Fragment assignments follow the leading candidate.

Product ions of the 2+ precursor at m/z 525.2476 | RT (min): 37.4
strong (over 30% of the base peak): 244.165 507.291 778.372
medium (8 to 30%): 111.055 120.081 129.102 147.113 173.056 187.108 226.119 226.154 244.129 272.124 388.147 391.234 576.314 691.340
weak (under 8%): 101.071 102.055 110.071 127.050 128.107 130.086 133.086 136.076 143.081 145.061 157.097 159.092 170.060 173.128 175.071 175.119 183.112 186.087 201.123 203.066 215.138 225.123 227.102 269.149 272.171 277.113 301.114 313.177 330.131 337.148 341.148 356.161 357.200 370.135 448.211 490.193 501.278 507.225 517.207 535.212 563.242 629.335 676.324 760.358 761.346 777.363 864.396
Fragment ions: {"y1": 147.113, "y2": 244.165, "y3": 391.234, "y5": 576.314, "y6": 691.340, "y7": 778.372, "b2": 173.056, "b3": 272.124, "y1-H2O": 129.102, "y1-NH3": 130.086, "y2-H2O": 226.154, "y4-H2O": 501.278, "y7-H2O": 760.358, "y7-NH3": 761.346, "b4-H2O": 341.148, "a2": 145.061, "a3": 244.129, "internal GV": 157.097, "internal SD-CO": 175.071, "internal GQ": 186.087, "internal VS": 187.108, "internal SD": 203.066, "internal DGQ": 301.114, "internal SDGQ": 388.147, "immonium Q": 101.071, "immonium F": 120.081}
Leading candidate: DGVSDGQFPK
Assignment confidence: 99%
Theoretical neutral mass: 1048.4825 Da; Mass error: -1.8 ppm; Explained intensity: 54%; Measured neutral mass: 1048.481 Da; Order not shown by the fragments: D1-G2, G6-Q7

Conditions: Taxonomy: Drosophila melanogaster. enzyme=trypsin. Instrument = Q Exactive; fragmentation = HCD.